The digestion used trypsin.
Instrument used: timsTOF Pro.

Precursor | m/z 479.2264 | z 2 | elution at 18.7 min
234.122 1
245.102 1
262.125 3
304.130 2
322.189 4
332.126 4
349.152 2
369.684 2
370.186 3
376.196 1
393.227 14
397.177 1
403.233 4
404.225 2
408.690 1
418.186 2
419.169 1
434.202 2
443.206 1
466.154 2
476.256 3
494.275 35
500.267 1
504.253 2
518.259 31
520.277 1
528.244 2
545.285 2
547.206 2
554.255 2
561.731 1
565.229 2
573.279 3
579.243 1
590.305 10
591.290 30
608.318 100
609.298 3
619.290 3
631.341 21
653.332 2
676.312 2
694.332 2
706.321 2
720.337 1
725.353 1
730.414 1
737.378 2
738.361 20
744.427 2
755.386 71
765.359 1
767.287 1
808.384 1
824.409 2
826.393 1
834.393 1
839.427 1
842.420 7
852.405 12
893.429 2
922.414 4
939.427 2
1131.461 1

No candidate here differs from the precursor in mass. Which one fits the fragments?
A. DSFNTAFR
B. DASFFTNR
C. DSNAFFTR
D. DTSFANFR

Option A, DSFNTAFR. Matched b and y ions stand at 7 for A, 1 for B, 2 for C and 2 for D.

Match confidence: 99%
Fragment matches: 608.32 (y5), 755.39 (y6), 494.28 (y4), 591.29 (y5-17), 738.36 (y6-17), 393.23 (y3), 590.31 (y5-18), 842.42 (y7), 332.13 (b3-18), 322.19 (y2), 369.68 (y6-17^2+), 737.38 (y6-18), 824.41 (y7-18), 565.23 (b5), 349.15 (internal SFN), 376.20 (y3-17)